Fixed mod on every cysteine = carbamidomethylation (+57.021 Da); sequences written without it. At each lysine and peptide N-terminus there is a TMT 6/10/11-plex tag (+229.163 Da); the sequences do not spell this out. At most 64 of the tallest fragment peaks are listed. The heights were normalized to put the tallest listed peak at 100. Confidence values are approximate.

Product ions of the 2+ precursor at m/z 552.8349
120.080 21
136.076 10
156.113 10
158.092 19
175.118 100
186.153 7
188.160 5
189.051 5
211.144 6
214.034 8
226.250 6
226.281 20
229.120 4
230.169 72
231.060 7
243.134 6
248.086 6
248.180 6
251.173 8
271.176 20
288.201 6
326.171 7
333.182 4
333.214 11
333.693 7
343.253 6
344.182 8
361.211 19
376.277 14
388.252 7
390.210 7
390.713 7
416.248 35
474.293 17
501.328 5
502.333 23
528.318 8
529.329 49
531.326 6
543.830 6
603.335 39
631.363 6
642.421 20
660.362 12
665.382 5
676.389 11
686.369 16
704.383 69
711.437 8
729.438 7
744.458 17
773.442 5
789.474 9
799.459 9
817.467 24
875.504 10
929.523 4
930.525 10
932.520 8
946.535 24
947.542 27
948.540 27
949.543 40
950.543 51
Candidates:
1. MLETILR	99%
Theoretical neutral mass: 1103.6576 Da | Precursor mass error: -2.1 ppm | Matched intensity: 48% | Backbone bonds with an ion: 6 of 6 | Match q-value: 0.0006 | Observed mass: 1103.655 Da
What each peak is: 175.12 is y1, 230.17 is tag ion, 704.38 is b4, 603.34 is b3, 817.47 is b5, 502.33 is y4, 271.18 is y2-NH3, 158.09 is y1-NH3, 361.21 is b1, 474.29 is b2, 744.46 is y6, 686.37 is b4-H2O, 676.39 is a4, 333.21 is a1, 789.47 is a5, 799.46 is b5-H2O, 344.18 is int. LET, 326.17 is int. LET-H2O, 288.20 is y2, 543.83 is precursor-H2O^2

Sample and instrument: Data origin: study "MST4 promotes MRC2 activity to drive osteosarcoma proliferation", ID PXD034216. The sample was prepared from Homo sapiens. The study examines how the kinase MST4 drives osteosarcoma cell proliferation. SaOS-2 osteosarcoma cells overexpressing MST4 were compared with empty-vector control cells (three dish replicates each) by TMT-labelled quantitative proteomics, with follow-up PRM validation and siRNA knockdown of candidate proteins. The protease here was trypsin. The peptide ions were fragmented by HCD; the mass spectrometer was Orbitrap Fusion.